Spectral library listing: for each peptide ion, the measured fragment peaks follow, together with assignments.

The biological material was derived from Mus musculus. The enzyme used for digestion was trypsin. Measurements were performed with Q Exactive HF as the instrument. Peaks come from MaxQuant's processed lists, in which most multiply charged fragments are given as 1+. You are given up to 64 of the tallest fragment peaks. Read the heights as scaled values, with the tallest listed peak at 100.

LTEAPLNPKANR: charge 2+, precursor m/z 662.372
172.7266 , 1
175.1187 , 4 [y1]
187.1443 , 3 [a2]
197.1283 , 9 [b2-H2O]
200.1390 , 4 [int(KA)]
200.5542 , 1
201.0863 , 2 [int(EA)]
210.2909 , 2
215.1389 , 11 [b2]
231.0978 , 2 [int(TE)]
244.5409 , 1
249.3403 , 1
264.4666 , 2
285.8700 , 2
300.9857 , 2
326.1700 , 9 [b3-H2O]
334.1421 , 2
344.1813 , 4 [b3]
382.1724 , 2
474.6990 , 2
482.2734 , 2 [y9-NH3++]
490.7854 , 10 [y9++]
528.2897 , 9
555.8109 , 3
585.3467 , 11 [y5]
598.3008 , 4
606.3313 , 4
678.2336 , 3
699.3904 , 3 [y6]
728.3707 , 2
729.3497 , 3
832.9306 , 3
879.5090 , 2
904.7007 , 2
909.5256 , 100 [y8]
963.1978 , 3
967.5574 , 2
980.5637 , 9 [y9]
1127.5436 , 4
1194.5420 , 5
1224.5952 , 35
1248.7600 , 2
1323.6559 , 21
Estimated probability: 99%